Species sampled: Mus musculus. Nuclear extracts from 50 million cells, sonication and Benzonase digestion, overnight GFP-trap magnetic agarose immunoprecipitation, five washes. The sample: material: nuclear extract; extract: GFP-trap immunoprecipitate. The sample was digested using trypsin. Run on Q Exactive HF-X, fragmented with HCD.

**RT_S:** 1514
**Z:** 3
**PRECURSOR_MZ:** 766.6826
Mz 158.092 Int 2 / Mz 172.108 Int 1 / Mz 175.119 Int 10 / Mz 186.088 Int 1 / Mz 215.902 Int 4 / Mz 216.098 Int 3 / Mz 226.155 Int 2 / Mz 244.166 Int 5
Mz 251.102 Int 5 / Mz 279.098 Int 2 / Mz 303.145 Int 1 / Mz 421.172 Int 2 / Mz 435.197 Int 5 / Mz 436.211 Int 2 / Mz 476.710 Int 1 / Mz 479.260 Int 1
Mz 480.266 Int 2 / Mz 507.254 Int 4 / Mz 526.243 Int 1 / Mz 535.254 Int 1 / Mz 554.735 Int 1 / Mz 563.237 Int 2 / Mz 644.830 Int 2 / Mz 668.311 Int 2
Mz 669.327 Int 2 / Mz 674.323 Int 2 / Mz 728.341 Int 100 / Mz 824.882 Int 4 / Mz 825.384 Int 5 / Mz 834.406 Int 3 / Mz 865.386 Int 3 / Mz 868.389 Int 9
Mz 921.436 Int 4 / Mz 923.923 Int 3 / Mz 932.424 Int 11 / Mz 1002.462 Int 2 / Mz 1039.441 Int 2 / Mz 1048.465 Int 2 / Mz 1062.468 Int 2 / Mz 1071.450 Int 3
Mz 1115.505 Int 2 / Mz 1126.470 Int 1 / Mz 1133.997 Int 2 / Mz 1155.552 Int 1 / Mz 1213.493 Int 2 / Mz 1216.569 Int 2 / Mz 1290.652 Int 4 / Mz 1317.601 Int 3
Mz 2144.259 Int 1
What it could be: {"DYRQSSGASSSSFSSSR(me)ASSSR": "strong, 85%"}
Calculated mass: 2297.0268 Da | Matched intensity: 78% | Bonds covered: 13 of 21 | Protein: ATP-dependent RNA helicase DDX3X (Ddx3x, Q62167) | Protein positions: 601-622 | Protein's organism: Mus musculus | Neutral mass: 2297.026 Da
Assignments: y1-NH3 (158.09); y1 (175.12); internal SGA (216.10); a2 (251.10); b2 (279.10); b3 (435.20); y4 (436.21); b9²⁺ (476.71); y5 (507.25); b11-H2O²⁺ (554.74); y21³⁺ (728.34); y17²⁺ (824.88); y17²⁺ isotope (825.38); y8-NH3 (834.41); b8 (865.39); y18²⁺ (868.39); y9-NH3 (921.44); y19-NH3²⁺ (923.92); y19²⁺ (932.42); b10 (1039.44); b21²⁺ (1062.47); b11 (1126.47); y11-NH3 (1155.55); b12 (1213.49)